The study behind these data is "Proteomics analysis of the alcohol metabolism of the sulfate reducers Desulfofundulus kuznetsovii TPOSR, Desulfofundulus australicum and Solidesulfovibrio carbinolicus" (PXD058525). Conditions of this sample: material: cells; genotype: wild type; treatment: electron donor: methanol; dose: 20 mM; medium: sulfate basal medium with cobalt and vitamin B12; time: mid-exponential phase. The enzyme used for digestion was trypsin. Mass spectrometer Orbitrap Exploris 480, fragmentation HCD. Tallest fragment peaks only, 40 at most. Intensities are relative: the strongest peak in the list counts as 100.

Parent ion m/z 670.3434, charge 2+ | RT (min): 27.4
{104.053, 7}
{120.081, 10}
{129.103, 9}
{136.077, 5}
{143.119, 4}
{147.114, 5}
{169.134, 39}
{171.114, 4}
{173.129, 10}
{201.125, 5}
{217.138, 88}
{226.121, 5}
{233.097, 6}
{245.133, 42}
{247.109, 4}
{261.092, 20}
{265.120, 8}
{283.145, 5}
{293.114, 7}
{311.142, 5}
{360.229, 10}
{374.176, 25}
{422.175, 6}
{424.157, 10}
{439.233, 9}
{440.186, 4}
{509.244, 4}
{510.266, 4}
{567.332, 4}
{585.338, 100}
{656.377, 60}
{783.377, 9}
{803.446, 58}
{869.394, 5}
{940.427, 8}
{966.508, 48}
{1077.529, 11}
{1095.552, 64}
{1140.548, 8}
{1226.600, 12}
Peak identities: 147.114 = y1+, 360.229 = y4+, 585.338 = y6+, 656.377 = y7+, 803.446 = y8+, 966.508 = y9+, 1095.552 = y10+, 1226.600 = y11+, 245.133 = b2+, 374.176 = b3+, 129.103 = y1-H2O+, 217.138 = a2+, 226.121 = internal PQ, 233.097 = internal ME-CO, 261.092 = internal ME, 265.120 = internal EY-CO, 283.145 = internal YF-CO, 293.114 = internal EY, 311.142 = internal YF, 422.175 = internal EYF-H2O, 424.157 = internal MEY, 439.233 = internal PQGGV, 440.186 = internal EYF, 104.053 = Imm-M, 120.081 = Imm-F, 136.077 = Imm-Y
Best hit: IMEYFAPQGGVK
Chance of being right: 99%
Other possibilities: none
Modifications: none | Chemical formula: C62H94N14O17S | Calculated monoisotopic mass: 1338.6642 Da | Error: +6.0 ppm | Intensity explained: 84% | Bond coverage: 8 of 11 | Residues the ladder does not order: P7-Q8, G9-V11